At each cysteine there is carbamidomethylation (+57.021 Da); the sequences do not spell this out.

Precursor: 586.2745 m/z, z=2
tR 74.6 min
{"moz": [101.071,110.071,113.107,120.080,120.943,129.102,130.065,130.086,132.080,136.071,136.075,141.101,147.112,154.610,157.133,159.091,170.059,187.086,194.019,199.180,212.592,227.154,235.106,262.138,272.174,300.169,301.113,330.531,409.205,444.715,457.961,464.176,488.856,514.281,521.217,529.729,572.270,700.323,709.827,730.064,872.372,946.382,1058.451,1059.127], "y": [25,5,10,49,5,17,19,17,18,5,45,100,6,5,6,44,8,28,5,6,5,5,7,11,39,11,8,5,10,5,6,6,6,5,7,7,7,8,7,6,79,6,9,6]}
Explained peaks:
| m/z | ion |
|---|---|
| 101.071 | imm. Q |
| 120.080 | imm. F |
| 129.102 | y1-H2O |
| 130.086 | y1-NH3 |
| 136.075 | imm. Y |
| 147.112 | y1 |
| 159.091 | imm. W |
| 262.138 | y2 |
| 272.174 | a2 |
| 300.169 | b2 |
| 301.113 | GDQ internal |
| 409.205 | y3 |
| 464.176 | GDQY internal |
| 521.217 | y8-NH3(2+) |
| 529.729 | y8(2+) |
| 572.270 | y4 |
| 700.323 | y5 |
| 872.372 | y7 |
| 1058.451 | y8 |
Sequences that fit:
#1 LWGDQYFDK (firm)
Elemental formula: C56H74N12O16
Error: -0.1 ppm
Intensity explained: 58%
Bond coverage: 7 of 8
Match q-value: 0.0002
Source protein: BMA-EFTU-2 (bma-eftu-2, A0A1U7F448)
Protein's organism: Brugia malayi
Observed mass: 1170.534 Da
Order taken from the database: G3-D4

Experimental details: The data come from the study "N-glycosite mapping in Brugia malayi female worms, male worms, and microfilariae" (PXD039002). The sample material stems from Brugia malayi. Recorded for this sample: material: whole worms; time: adult female; treatment: PNGase F deglycosylation in 18O water; extract: total tryptic peptides (no enrichment). The proteins underwent trypsin digestion. Instrument: Q Exactive; fragmentation: HCD.